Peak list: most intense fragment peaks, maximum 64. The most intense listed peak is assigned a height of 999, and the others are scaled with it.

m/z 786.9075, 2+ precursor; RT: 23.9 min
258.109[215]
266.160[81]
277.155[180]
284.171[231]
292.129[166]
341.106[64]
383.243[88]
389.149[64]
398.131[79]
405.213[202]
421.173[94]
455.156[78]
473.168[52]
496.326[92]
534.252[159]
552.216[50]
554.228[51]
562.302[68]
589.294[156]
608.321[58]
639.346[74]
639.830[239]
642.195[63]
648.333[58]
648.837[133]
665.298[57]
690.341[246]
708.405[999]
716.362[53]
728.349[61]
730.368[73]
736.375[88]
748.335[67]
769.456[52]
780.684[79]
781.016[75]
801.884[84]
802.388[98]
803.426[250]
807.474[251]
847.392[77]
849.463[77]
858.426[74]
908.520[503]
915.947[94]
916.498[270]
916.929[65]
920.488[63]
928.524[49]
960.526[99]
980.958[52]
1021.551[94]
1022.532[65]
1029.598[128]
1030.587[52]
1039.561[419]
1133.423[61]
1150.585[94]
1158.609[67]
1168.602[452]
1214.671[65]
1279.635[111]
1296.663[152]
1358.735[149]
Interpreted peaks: 284.171 is y2, 383.243 is y3, 496.326 is y4, 708.405 is y6, 807.474 is y7, 908.520 is y8, 1039.561 is y9, 1168.602 is y10, 1296.663 is y11, 648.837 is y11 2+, 730.368 is y12 2+, 277.155 is b2, 405.213 is b3, 534.252 is b4, 665.298 is b5, 266.160 is y2-H2O, 1021.551 is y9-H2O, 1022.532 is y9-NH3, 1150.585 is y10-H2O, 1279.635 is y11-NH3, 639.830 is y11-H2O 2+, 748.335 is b6-H2O, 258.109 is int(QE), 292.129 is int(YQ), 389.149 is int(QEM), 421.173 is int(YQE), 552.216 is int(YQEM), 562.302 is int(PDIVH)
Candidate: IYQEMTVPDIVHK - secure, 99%
Mods: none; Formula: C71H113N17O21S; Explained intensity: 62%
Likely interfering peptide: TLGSGQLLITGQAEGK [z=2] - 589.294 is y6, 690.341 is y7, 803.426 is y8, 1029.598 is y10, 1214.671 is y12, 1358.735 is y14

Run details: The sample originates from Myxococcus xanthus DK 1622. Sample conditions: strain: DK1622 background; material: cells. Enzymatic digestion was performed using trypsin. Fragmentation by HCD; spectra measured on Orbitrap Exploris 480.